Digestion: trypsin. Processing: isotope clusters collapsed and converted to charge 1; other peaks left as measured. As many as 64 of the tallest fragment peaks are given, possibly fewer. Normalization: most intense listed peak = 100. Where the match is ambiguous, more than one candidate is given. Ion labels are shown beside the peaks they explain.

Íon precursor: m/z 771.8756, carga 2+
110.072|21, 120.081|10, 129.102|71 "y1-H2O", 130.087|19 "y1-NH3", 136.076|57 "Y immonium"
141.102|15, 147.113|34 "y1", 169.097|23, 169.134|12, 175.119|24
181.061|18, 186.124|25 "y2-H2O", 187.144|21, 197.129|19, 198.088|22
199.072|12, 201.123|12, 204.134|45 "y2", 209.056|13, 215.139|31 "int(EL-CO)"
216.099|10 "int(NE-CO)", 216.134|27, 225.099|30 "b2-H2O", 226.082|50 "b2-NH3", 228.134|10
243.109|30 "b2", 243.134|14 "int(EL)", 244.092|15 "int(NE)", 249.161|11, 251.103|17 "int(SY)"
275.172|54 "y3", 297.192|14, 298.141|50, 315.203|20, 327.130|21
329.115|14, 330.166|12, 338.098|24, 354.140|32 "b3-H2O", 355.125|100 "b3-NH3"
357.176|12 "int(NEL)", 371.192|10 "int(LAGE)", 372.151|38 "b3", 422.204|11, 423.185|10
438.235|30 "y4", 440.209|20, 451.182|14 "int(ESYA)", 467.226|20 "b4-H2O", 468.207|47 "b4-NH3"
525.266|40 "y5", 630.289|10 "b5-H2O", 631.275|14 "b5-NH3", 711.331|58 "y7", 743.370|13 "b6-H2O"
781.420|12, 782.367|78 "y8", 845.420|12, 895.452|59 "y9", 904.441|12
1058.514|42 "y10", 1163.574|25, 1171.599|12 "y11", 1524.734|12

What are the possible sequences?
{"QNELYLAGESYAGK": "99%"}

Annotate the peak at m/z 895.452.
That peak, m/z 895.452, is y9: the last 9 residues (LAGESYAGK), charge 1+.

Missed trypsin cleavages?
No missed cleavages.